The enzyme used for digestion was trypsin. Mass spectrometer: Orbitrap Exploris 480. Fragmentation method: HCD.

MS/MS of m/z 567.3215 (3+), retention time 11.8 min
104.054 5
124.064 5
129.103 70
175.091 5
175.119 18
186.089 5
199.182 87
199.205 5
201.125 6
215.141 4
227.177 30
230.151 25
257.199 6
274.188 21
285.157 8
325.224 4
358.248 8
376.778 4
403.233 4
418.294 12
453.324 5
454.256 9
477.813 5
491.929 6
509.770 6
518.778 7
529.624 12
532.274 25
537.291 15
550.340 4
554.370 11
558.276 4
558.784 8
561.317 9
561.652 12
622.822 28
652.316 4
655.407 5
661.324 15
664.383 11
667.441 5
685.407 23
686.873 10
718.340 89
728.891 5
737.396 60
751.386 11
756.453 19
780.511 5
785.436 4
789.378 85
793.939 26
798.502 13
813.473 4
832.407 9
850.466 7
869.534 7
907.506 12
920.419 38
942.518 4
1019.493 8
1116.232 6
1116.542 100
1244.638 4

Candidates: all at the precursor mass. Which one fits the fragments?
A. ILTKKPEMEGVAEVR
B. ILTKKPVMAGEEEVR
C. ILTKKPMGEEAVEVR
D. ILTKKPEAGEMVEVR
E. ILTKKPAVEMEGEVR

Answer B: ILTKKPVMAGEEEVR.

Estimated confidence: 0.99
Identified fragments: 104.05 [immonium M], 175.12 [y1], 199.18 [a2], 215.14 [internal LT], 227.18 [b2], 230.15 [internal TK], 257.20 [internal KK], 274.19 [y2], 325.22 [internal KPV], 358.25 [internal TKK], 403.23 [y3], 453.32 [internal KKPV], 491.93 [y13^3+], 529.62 [y14^3+], 532.27 [y4], 561.32 [precursor-H2O^3+], 561.65 [precursor-NH3^3+], 622.82 [y11^2+], 661.32 [y5], 686.87 [y12^2+], 718.34 [y6], 728.89 [y13-NH3^2+], 737.40 [y13^2+], 789.38 [y7], 793.94 [y14^2+], 920.42 [y8], 1019.49 [y9], 1116.54 [y10], 1244.64 [y11]